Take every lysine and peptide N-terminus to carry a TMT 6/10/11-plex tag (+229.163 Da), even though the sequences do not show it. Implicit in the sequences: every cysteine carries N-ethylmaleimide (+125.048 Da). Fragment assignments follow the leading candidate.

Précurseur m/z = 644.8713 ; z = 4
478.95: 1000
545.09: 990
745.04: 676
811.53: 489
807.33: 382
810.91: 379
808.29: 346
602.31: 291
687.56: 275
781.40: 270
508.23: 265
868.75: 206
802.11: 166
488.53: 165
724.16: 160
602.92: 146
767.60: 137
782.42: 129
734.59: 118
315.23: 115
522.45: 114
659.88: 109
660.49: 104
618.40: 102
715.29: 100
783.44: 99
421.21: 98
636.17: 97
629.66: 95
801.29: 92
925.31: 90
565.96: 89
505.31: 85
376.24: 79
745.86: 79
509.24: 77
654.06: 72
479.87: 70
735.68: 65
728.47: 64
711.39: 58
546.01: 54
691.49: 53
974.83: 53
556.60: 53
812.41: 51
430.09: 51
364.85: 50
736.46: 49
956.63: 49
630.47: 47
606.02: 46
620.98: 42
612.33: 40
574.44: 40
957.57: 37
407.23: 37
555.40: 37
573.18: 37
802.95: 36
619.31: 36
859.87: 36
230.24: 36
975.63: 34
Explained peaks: 315.23: b_4++, 364.85: b_5++, 376.24: y_1, 421.21: b_6++, 478.95: b_7++, 488.53: y_4++, 505.31: y_2, 522.45: b_8++, 545.09: y_5++, 565.96: b_9++, 602.31: y_6++, 612.33: b_4-NH3, 618.40: y_3, 619.31: y_3 M+1, 659.88: y_7++, 687.56: b_11++, 711.39: b_5-NH3, 724.16: y_8++, 728.47: b_5, 734.59: b_16+++, 745.04: b_12++, 767.60: y_9++, 801.29: b_13++, 810.91: y_10++, 868.75: y_11++, 925.31: y_12++, 956.63: b_7, 974.83: y_13++
Best hit: RGGEVLDSSQDDIKLEK 0.99
Modified residues: only the fixed ones
Chemical formula: C102[13C]12H193N26[15N]3O37
Precursor mass error: +5.2 ppm
Intensity explained: 60%
Species: Mus musculus
Observed mass: 2575.456 Da
Order not shown by the fragments: R1-E4

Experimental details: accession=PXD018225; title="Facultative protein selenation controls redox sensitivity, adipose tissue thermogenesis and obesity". The biological source of the sample is Mus musculus. Digestion protease: trypsin. Instrument: LTQ Orbitrap Velos; fragmentation: CID. Fragment tolerance: 0.5 m/z.